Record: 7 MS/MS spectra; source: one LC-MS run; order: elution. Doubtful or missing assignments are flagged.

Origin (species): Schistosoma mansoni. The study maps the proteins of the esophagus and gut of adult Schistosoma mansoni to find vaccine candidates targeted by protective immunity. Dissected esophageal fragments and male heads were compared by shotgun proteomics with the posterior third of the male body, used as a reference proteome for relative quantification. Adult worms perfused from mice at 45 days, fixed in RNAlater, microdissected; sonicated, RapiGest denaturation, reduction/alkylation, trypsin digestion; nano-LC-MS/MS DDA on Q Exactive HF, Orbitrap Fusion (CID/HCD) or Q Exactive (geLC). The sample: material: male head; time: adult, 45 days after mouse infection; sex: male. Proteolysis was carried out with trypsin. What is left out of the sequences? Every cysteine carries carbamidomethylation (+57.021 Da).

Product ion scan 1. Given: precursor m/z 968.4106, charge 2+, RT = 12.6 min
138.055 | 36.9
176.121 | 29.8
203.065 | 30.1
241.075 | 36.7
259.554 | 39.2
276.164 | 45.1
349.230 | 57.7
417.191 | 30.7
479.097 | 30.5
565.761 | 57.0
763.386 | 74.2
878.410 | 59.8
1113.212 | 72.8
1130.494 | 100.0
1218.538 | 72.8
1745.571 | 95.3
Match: SDTSGAEASHDDTEKETR (0.90)
PTMs: none
Error: -1.2 ppm
Share of listed intensity explained: 36%
Peak assignments: y2 = 276.164; y6 = 763.386; y7 = 878.410; y9 = 1130.494; b2 = 203.065

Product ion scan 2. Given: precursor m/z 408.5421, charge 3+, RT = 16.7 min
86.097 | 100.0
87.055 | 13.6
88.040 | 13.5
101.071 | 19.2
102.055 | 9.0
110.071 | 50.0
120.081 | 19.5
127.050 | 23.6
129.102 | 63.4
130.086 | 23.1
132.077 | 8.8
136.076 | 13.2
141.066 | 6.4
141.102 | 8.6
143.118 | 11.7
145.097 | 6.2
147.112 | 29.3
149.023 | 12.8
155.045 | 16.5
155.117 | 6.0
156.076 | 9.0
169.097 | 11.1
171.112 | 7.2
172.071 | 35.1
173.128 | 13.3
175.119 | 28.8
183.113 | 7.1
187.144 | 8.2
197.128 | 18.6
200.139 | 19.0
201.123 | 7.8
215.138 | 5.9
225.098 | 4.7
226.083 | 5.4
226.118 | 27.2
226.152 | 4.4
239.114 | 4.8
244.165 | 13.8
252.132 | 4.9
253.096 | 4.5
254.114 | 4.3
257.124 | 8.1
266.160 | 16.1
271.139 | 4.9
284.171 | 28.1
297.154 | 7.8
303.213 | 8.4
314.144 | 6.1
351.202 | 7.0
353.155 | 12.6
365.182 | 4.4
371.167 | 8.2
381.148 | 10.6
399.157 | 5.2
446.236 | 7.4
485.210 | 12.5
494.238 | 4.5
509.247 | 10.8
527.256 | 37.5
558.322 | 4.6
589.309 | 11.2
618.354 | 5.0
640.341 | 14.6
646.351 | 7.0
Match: GNVANQIGADHK (0.99)
PTMs: none
Error: -0.8 ppm
Share of listed intensity explained: 53%
Peak assignments: y1 = 147.112; y2 = 284.171; y5 = 527.256; y6 = 640.341; b2 = 172.071; b3 = 271.139; y1-H2O = 129.102; y1-NH3 = 130.086; y2-H2O = 266.160; y5-H2O = 509.247; b2-NH3 = 155.045; b3-NH3 = 254.114; internal ANQ = 314.144; internal GADH = 381.148; L/I immonium = 86.097; N immonium = 87.055; D immonium = 88.040; Q immonium = 101.071; H immonium = 110.071

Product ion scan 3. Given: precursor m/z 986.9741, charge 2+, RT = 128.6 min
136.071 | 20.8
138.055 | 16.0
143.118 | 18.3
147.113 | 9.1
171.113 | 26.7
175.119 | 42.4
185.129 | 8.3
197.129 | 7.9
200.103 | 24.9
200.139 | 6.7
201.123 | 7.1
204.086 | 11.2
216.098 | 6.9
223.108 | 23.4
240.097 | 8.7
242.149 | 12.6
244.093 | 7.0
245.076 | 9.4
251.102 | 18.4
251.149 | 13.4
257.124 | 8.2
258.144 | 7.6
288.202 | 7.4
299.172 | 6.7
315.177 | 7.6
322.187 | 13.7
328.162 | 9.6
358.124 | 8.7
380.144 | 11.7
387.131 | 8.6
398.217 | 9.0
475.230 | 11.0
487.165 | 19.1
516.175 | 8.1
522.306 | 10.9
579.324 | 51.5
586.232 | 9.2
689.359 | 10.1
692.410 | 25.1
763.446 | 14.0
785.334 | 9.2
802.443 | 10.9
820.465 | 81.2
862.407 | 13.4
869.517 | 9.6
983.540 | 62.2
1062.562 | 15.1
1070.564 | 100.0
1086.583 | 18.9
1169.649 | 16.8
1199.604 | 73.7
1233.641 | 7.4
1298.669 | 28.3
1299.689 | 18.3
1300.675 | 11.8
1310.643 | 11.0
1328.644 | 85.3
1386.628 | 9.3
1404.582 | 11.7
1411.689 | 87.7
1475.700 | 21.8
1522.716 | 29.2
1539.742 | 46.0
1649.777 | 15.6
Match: AVAQQM[+15.9949]EESYGALGSIFR (0.99)
PTMs: oxidation on M6
Error: -1.2 ppm
Share of listed intensity explained: 66%
Peak assignments: y1 = 175.119; y2 = 322.187; y4 = 522.306; y5 = 579.324; y6 = 692.410; y7 = 763.446; y8 = 820.465; y9 = 983.540; y10 = 1070.564; y11 = 1199.604; y12 = 1328.644; b2 = 171.113; b3 = 242.149; y12-H2O = 1310.643; y13-CH4SO = 1411.689; y14-CH4SO = 1539.742; a2 = 143.118; internal AL = 185.129; internal AQ = 200.103; internal SI = 201.123; internal SY-CO = 223.108; internal SY = 251.102; internal QQ = 257.124; internal LGS = 258.144; internal VAQ = 299.172; internal AQQ = 328.162; internal ESY = 380.144

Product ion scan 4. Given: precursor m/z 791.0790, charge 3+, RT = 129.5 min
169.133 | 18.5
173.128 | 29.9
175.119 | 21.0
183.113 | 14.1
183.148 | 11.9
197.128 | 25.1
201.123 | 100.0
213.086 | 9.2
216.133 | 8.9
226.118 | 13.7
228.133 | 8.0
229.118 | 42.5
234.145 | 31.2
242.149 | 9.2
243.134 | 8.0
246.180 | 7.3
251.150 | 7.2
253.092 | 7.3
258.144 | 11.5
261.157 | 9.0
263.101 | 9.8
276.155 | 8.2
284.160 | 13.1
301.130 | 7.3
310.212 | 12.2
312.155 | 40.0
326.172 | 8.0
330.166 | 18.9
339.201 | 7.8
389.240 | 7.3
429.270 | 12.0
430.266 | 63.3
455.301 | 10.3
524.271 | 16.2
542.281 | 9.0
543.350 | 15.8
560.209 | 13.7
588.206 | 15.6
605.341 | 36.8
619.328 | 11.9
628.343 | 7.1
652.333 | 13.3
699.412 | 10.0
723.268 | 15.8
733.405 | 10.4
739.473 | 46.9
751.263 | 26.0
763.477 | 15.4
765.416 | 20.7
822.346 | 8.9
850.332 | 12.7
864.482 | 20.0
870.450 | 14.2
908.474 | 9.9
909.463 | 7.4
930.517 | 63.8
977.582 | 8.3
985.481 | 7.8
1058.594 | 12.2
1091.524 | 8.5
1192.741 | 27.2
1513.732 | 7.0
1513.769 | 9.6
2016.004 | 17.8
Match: LNKVEEDLEGWKPTITELEK (0.90)
PTMs: none
Error: -7.0 ppm
Share of listed intensity explained: 15%
Peak assignments: y2 = 276.155; y3 = 389.240; y5 = 619.328; y8 = 930.517; y9 = 1058.594; y17 = 2016.004; b2 = 228.133; b4 = 455.301; y2-H2O = 258.144; b3-NH3 = 339.201; b5-NH3++ = 284.160
Likely interfering peptide: DLTVGYDDHYPDLKPVLPVSK/3 at m/z 791.08, with b2 = 229.118; y2 = 234.145; b3 = 330.166; y4 = 430.266; y5 = 543.350; y7 = 739.473

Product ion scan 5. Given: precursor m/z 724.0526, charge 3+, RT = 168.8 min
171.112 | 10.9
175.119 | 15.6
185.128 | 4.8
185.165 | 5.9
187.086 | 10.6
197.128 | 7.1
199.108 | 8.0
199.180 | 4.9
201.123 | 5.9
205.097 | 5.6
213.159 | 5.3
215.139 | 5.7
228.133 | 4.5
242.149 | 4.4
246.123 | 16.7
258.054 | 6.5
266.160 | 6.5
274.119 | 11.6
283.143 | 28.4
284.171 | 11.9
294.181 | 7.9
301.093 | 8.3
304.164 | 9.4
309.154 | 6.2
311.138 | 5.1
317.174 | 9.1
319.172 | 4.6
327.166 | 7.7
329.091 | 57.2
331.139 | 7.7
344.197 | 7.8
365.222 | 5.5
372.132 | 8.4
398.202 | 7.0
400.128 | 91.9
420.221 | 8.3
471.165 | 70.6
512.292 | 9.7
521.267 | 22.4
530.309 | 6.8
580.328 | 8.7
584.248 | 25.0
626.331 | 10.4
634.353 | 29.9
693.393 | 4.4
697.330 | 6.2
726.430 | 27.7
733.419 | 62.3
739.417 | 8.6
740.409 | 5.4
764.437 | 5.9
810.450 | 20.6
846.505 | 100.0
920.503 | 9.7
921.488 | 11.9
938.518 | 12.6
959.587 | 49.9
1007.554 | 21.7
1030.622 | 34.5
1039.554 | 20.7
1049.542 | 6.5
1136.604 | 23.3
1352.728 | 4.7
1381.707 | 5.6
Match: SWGFVLQGGVDQGLPVFVHK (0.90)
PTMs: none
Error: -0.5 ppm
Share of listed intensity explained: 12%
Peak assignments: y2 = 284.171; y4 = 530.309; y6 = 726.430; y13 = 1352.728; y17++ = 920.503; b2 = 274.119; b3 = 331.139; y2-H2O = 266.160; y9-NH3 = 1007.554; a2 = 246.123

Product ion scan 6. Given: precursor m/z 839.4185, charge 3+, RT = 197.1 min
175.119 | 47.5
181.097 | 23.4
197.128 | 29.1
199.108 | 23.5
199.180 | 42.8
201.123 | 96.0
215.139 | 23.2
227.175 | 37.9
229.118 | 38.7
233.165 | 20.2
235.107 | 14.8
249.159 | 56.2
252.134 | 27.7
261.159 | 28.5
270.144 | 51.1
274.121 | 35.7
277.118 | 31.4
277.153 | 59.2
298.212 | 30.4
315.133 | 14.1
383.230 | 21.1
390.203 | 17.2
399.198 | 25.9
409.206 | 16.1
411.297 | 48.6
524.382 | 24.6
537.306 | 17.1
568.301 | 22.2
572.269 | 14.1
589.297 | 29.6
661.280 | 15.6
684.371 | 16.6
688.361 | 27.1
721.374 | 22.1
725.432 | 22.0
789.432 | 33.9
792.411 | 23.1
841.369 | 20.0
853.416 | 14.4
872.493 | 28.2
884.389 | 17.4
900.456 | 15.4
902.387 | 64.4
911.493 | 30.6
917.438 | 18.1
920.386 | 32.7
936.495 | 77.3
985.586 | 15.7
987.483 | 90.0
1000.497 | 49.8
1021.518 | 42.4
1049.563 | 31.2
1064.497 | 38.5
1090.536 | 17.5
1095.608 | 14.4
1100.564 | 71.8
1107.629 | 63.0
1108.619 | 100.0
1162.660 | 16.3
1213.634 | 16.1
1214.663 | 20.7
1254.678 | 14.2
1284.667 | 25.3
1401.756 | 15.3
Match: APTFEDASTIAQAIISTDFKFDK (0.90)
PTMs: none
Error: -5.8 ppm
Share of listed intensity explained: 25%
Peak assignments: y3 = 409.206; y4 = 537.306; y5 = 684.371; y7 = 900.456; y8 = 987.483; y9 = 1100.564; y10 = 1213.634; y11 = 1284.667; b3 = 270.144; b6 = 661.280; b9 = 920.386; b3-H2O = 252.134; b4-H2O = 399.198; b9-H2O = 902.387; internal AII = 298.212

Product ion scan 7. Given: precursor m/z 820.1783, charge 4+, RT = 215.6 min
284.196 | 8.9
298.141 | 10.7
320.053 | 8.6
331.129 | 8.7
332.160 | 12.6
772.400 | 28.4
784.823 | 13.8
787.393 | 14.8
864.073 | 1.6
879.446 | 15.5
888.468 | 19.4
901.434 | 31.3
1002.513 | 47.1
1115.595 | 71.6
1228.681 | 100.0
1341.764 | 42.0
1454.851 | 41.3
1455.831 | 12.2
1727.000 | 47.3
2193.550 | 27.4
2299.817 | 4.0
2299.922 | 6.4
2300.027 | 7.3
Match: TLVDSLASETSGDFESALLLILNTCLNRPK (0.60)
Peak assignments: y7 = 888.468; y8 = 1002.513; y9 = 1115.595; y10 = 1228.681; y11 = 1341.764; y12 = 1454.851